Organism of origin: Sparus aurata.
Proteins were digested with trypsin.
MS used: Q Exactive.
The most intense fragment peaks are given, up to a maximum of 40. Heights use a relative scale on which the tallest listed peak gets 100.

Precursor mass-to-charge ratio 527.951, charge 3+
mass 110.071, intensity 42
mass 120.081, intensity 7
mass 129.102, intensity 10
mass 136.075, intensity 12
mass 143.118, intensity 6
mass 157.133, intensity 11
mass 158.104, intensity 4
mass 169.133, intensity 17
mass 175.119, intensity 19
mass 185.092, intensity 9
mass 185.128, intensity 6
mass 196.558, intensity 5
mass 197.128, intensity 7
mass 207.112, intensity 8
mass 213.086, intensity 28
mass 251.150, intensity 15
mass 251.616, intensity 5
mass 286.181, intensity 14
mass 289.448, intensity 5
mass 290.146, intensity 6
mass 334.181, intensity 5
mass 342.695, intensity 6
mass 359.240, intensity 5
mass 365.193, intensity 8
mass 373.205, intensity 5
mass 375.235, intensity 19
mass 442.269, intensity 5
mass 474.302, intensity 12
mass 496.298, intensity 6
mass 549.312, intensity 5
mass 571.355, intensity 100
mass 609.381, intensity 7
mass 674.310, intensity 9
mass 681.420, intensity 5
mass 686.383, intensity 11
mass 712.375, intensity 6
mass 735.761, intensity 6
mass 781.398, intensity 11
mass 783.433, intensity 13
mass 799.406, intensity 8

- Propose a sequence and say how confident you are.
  {"AILHNYSPDPVTVR": "secure, 99%"}

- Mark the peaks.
  110.07 → imm(H)
136.08 → imm(Y)
157.13 → a2
169.13 → int PV-CO
175.12 → y1
185.09 → int SP
185.13 → b2
197.13 → int PV
213.09 → int PD
251.15 → int LH
286.18 → y5^2
365.19 → int LHN
375.24 → y3
474.30 → y4
549.31 → b5
571.36 → y5
686.38 → y6
712.38 → b6
781.40 → b7-H2O
783.43 → y7
799.41 → b7

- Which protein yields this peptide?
  Complement C3-like (LOC115576905, A0A671YCL8), residues 843 to 856 (other genes whose proteins hold it: 3).

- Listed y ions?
  y1, y3, y4, y5, y6 and y7.